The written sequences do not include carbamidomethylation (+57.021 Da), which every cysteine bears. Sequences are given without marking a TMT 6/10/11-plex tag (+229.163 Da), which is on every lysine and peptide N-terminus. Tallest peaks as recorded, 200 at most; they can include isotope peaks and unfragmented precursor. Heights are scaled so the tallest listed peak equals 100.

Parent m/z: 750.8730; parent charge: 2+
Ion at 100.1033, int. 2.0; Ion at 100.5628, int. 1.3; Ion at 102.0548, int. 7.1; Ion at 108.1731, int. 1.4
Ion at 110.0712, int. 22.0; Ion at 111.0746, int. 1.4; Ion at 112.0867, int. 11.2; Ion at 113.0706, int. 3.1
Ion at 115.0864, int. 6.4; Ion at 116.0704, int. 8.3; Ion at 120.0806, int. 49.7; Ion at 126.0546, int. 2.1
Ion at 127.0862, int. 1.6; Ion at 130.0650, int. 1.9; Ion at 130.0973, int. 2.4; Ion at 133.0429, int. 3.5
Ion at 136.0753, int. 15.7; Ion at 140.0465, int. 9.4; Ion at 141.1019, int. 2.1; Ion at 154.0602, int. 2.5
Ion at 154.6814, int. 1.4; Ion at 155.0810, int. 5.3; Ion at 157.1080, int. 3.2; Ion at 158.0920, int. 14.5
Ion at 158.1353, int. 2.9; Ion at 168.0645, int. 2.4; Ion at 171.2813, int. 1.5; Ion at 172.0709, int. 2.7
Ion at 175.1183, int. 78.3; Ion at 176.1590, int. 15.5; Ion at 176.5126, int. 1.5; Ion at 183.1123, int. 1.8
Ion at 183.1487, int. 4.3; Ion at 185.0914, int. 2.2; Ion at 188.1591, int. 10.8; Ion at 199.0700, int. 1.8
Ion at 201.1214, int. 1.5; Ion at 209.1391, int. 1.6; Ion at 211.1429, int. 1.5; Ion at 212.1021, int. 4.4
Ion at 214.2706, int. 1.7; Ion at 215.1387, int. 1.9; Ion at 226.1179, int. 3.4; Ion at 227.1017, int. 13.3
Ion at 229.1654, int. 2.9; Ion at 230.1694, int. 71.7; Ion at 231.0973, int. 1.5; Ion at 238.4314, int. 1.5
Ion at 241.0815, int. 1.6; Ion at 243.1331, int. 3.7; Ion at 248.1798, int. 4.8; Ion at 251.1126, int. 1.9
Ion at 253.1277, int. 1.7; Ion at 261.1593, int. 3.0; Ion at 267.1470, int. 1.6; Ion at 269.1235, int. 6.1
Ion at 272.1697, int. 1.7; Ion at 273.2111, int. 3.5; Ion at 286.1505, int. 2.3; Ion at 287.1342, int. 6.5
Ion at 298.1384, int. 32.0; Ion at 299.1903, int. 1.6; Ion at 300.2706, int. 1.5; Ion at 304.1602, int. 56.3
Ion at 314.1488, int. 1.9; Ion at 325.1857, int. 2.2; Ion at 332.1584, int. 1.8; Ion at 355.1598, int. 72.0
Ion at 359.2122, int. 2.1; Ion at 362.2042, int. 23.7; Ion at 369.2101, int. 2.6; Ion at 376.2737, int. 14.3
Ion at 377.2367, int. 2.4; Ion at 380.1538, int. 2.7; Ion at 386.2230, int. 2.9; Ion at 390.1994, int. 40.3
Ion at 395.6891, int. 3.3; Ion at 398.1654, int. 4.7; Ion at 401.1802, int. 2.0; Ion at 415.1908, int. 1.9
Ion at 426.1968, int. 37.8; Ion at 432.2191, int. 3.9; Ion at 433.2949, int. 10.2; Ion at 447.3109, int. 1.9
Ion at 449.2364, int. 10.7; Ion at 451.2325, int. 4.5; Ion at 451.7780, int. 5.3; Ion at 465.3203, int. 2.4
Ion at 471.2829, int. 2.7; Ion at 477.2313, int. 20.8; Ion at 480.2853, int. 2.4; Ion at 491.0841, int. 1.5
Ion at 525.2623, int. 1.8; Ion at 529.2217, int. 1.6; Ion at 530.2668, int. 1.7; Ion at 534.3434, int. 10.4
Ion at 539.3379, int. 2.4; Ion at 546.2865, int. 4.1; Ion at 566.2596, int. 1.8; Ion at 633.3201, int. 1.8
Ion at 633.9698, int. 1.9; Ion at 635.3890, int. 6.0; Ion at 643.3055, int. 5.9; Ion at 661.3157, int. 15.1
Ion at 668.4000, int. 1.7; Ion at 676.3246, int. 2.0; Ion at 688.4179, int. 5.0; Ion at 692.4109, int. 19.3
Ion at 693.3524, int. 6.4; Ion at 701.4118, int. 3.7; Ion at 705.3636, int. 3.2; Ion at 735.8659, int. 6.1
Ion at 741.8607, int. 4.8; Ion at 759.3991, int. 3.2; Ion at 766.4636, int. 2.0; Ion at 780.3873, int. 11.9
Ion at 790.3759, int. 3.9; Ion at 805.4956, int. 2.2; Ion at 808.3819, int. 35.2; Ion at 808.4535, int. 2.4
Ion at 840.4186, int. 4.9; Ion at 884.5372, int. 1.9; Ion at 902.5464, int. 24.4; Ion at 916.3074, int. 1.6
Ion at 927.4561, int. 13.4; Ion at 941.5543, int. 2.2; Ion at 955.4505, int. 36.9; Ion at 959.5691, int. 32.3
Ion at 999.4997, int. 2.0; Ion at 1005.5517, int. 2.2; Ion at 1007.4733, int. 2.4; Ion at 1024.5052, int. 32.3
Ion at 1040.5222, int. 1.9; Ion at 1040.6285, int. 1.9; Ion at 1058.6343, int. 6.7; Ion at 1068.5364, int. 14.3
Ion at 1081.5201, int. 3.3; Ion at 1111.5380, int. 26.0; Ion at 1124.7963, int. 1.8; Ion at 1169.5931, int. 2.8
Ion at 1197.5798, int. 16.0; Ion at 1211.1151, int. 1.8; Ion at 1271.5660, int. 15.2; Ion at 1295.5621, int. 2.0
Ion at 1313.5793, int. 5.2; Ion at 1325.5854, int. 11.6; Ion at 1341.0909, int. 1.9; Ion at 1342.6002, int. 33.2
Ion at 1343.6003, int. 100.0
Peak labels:
102.0548 → E immonium
112.0867 → R-NH3 immonium
120.0806 → F immonium
133.0429 → C(cam) immonium
157.1080 → y1-H2O
158.0920 → y1-NH3
175.1183 → y1
185.0914 → internal-SP
215.1387 → internal-LE-CO
230.1694 → intact tag
243.1331 → internal-LE
261.1593 → internal-FL
286.1505 → y2-H2O
287.1342 → y2-NH3
304.1602 → y2
314.1488 → internal-PSF-H2O
332.1584 → internal-PSF
362.2042 → a1
390.1994 → b1
415.1908 → y3-H2O
449.2364 → a2
477.2313 → b2
546.2865 → y4
633.3201 → a4
643.3055 → b4-H2O
661.3157 → b4
676.3246 → y5-NH3
693.3524 → y5
741.8607 → precursor-H2O++
780.3873 → a5
790.3759 → b5-H2O
808.3819 → b5
840.4186 → y6
927.4561 → y7
955.4505 → b6
1007.4733 → y8-NH3
1024.5052 → y8
1068.5364 → b7
1111.5380 → y9
1197.5798 → b8
Sequence: CSPSFFLEER
Match probability: 99%
Modified residues: only the fixed ones; Formula: C64[13C]4H102N15[15N]O20S; Matched intensity: 47%; Source protein: DIRP domain-containing protein (NEMVEDRAFT_v1g167874, A7S8Y2); Observed mass: 1499.731 Da; Order not fixed by the main ion series: none

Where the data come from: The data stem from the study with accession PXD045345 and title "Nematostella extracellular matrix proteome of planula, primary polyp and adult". The sample originates from Nematostella vectensis. Protease for the digest: trypsin. MS instrument: Q Exactive.